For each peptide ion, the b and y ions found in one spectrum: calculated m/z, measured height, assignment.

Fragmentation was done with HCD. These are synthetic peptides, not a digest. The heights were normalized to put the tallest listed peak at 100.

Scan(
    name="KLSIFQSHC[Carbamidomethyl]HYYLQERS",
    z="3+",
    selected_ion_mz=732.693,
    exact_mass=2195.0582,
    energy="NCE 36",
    ms2=[
    (795.3995, 100, "y6"),
    (958.4629, 82, "y7"),
    (977.9468, 68, "y15(2+)"),
    (877.8888, 59, "y13(2+)"),
    (1095.5217, 59, "y8"),
    (632.3362, 50, "y5"),
    (262.1510, 45, "y2"),
    (740.3253, 45, "y11(2+)"),
    (242.1863, 41, "b2"),
    (519.2521, 41, "y4"),
    (1255.5525, 41, "y9"),
    (696.8093, 36, "y10(2+)"),
    (1034.4889, 32, "y16(2+)"),
    (391.1936, 27, "y3"),
    (934.4308, 27, "y14(2+)"),
    (548.2645, 18, "y8(2+)"),
    (628.2798, 18, "y9(2+)"),
    (329.2183, 14, "b3"),
    (1392.6113, 14, "y10"),
    (619.8086, 9, "b10(2+)"),
    (701.3403, 9, "b11(2+)"),
    (442.3024, 5, "b4"),
    (941.5203, 5, "b8"),
    (1101.5510, 5, "b9")
]
)

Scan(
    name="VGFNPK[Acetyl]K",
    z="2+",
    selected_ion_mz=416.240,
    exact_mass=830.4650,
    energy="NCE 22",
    ms2=[
    (732.4039, 100, "y6"),
    (414.2711, 60, "y3"),
    (675.3824, 41, "y5"),
    (528.3140, 34, "y4"),
    (157.0972, 22, "b2"),
    (338.1949, 22, "y5(2+)"),
    (418.2085, 10, "b4"),
    (147.1128, 7, "y1"),
    (304.1656, 7, "b3"),
    (685.3668, 4, "b6"),
    (366.7056, 3, "y6(2+)"),
    (317.2183, 2, "y2")
]
)

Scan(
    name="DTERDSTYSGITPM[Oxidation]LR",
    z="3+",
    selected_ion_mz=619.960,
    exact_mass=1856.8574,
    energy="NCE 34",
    ms2=[
    (532.2912, 100, "y4"),
    (633.3389, 83, "y5"),
    (1112.4491, 64, "b10"),
    (805.3323, 50, "b7"),
    (890.4764, 28, "y8"),
    (266.6492, 27, "y4(2+)"),
    (175.1190, 26, "y1"),
    (803.4444, 26, "y7"),
    (968.3956, 24, "b8"),
    (746.4229, 12, "y6"),
    (317.1731, 11, "y5(2+)"),
    (704.2845, 11, "b6"),
    (1055.4276, 10, "b9"),
    (217.0819, 8, "b2"),
    (617.2526, 8, "b5"),
    (435.2384, 6, "y3"),
    (663.7941, 6, "b12(2+)"),
    (1225.5331, 6, "b11"),
    (288.2030, 5, "y2"),
    (502.2256, 4, "b4"),
    (528.2175, 3, "b9(2+)"),
    (821.3987, 2, "y14(2+)"),
    (1053.5398, 2, "y9")
]
)

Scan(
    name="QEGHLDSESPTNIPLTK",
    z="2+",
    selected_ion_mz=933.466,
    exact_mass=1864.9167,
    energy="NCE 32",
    ms2=[
    (458.2973, 100, "y4"),
    (248.1605, 29, "y2"),
    (883.5247, 9, "y8"),
    (1301.6583, 8, "y12"),
    (452.1888, 6, "b4"),
    (571.3813, 6, "y5"),
    (970.5568, 6, "y9"),
    (147.1128, 5, "y1"),
    (361.2445, 5, "y3"),
    (565.2729, 5, "b5"),
    (983.4065, 5, "b9"),
    (1186.6313, 5, "y11"),
    (1408.6339, 5, "b13"),
    (1414.7424, 4, "y13"),
    (680.2998, 3, "b6"),
    (776.4043, 3, "y14(2+)"),
    (804.9150, 3, "y15(2+)"),
    (896.3745, 3, "b8"),
    (1295.5498, 3, "b12"),
    (258.1085, 2, "b2"),
    (648.2786, 2, "b12(2+)"),
    (685.4243, 2, "y6"),
    (1099.5994, 2, "y10"),
    (591.2571, 1, "b11(2+)"),
    (767.3318, 1, "b7"),
    (1181.5070, 1, "b11")
]
)

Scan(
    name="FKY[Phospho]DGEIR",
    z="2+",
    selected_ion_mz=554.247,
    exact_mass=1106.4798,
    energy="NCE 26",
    ms2=[
    (832.3237, 100, "y6"),
    (480.7130, 79, "y7(2+)"),
    (288.2030, 53, "y2"),
    (276.1707, 31, "b2"),
    (474.2671, 23, "y4"),
    (820.2913, 22, "b6"),
    (589.2940, 18, "y5"),
    (175.1190, 13, "y1"),
    (634.2272, 12, "b4"),
    (519.2003, 11, "b3"),
    (933.3754, 5, "b7"),
    (960.4186, 4, "y7"),
    (417.2456, 2, "y3")
]
)

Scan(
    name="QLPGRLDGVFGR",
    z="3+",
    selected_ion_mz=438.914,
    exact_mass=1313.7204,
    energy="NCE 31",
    ms2=[
    (537.2961, 100, "y10(2+)"),
    (535.2987, 12, "y5"),
    (488.7698, 11, "y9(2+)"),
    (379.2088, 9, "y3"),
    (175.1190, 4, "y1"),
    (593.8382, 3, "y11(2+)"),
    (650.3256, 3, "y6"),
    (763.4097, 3, "y7"),
    (232.1404, 2, "y2"),
    (242.1499, 2, "b2")
]
)

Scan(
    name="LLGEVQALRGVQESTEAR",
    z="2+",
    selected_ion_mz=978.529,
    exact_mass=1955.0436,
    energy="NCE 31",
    ms2=[
    (246.1561, 100, "y2"),
    (772.4130, 67, "y14(2+)"),
    (175.1190, 33, "y1"),
    (563.2784, 33, "y5"),
    (976.4694, 33, "y9"),
    (1710.9021, 33, "b16")
]
)

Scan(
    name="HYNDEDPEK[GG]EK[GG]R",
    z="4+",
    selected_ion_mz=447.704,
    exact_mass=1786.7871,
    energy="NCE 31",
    ms2=[
    (507.7700, 100, "y6(2+)"),
    (530.1994, 53, "b4"),
    (659.2420, 20, "b5"),
    (301.1295, 17, "b2"),
    (774.2689, 14, "b6"),
    (788.4373, 14, "y4"),
    (415.1725, 10, "b3"),
    (417.2568, 10, "y2"),
    (338.8491, 9, "y6(3+)"),
    (917.4799, 9, "y5"),
    (546.2994, 8, "y3"),
    (565.2834, 7, "y7(2+)"),
    (175.1190, 6, "y1"),
    (394.7223, 4, "y4(2+)"),
    (459.2436, 3, "y5(2+)"),
    (330.1246, 1, "b5(2+)")
]
)

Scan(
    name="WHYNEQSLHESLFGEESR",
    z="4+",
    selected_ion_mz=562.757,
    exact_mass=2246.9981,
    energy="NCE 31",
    ms2=[
    (577.2576, 100, "y5"),
    (706.3049, 46, "b11(2+)"),
    (391.1936, 39, "y3"),
    (324.1455, 29, "b2"),
    (262.1510, 25, "y2"),
    (520.2361, 20, "y4"),
    (662.7889, 20, "b10(2+)"),
    (724.3260, 16, "y6"),
    (762.8469, 15, "b12(2+)"),
    (175.1190, 10, "y1"),
    (362.6667, 9, "y6(2+)"),
    (598.2676, 9, "b9(2+)"),
    (487.2088, 5, "b3"),
    (864.8919, 4, "b14(2+)"),
    (289.1324, 3, "y5(2+)"),
    (695.8335, 3, "y12(2+)"),
    (1058.4690, 3, "b8"),
    (365.6508, 2, "b5(2+)"),
    (595.7755, 2, "y10(2+)"),
    (601.2518, 2, "b4"),
    (836.3812, 2, "b13(2+)"),
    (837.4101, 2, "y7"),
    (945.3849, 1, "b7")
]
)

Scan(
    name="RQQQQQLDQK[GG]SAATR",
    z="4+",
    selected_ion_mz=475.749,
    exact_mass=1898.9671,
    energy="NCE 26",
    ms2=[
    (505.2729, 100, "y5"),
    (552.2938, 75, "y9(2+)"),
    (413.2256, 64, "b3"),
    (418.2408, 56, "y4"),
    (347.2037, 55, "y3"),
    (541.2841, 55, "b4"),
    (495.7518, 43, "y8(2+)"),
    (285.1670, 38, "b2"),
    (271.1457, 32, "b4(2+)"),
    (616.3231, 30, "y10(2+)"),
    (399.2043, 28, "b6(2+)"),
    (335.1750, 27, "b5(2+)"),
    (669.3427, 24, "b5"),
    (374.2090, 17, "y6(2+)"),
    (797.4012, 17, "b6"),
    (276.1666, 15, "y2"),
    (438.2383, 15, "y7(2+)"),
    (747.4108, 14, "y6"),
    (542.2765, 13, "b13(3+)"),
    (455.7463, 12, "b7(2+)"),
    (680.3524, 11, "y11(2+)"),
    (207.1164, 10, "b3(2+)"),
    (990.4963, 10, "y8"),
    (577.2891, 7, "b9(2+)"),
    (875.4694, 7, "y7"),
    (175.1190, 6, "y1"),
    (513.2598, 6, "b8(2+)"),
    (1025.5123, 4, "b8")
]
)

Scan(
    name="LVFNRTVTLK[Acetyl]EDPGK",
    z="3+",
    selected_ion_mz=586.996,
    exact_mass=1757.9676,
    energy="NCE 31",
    ms2=[
    (301.1870, 100, "y3"),
    (773.9149, 77, "y13(2+)"),
    (213.1598, 20, "b2"),
    (823.4490, 15, "y14(2+)"),
    (715.3621, 14, "y6"),
    (204.1343, 10, "y2"),
    (731.4199, 10, "b6"),
    (929.4938, 10, "y8"),
    (147.1128, 9, "y1"),
    (545.2566, 7, "y5"),
    (700.3806, 7, "y12(2+)"),
    (830.4883, 6, "b7"),
    (416.2140, 5, "y4"),
    (630.3722, 5, "b5"),
    (828.4462, 5, "y7"),
    (931.5359, 5, "b8"),
    (1044.6200, 3, "b9"),
    (643.3591, 2, "y11(2+)")
]
)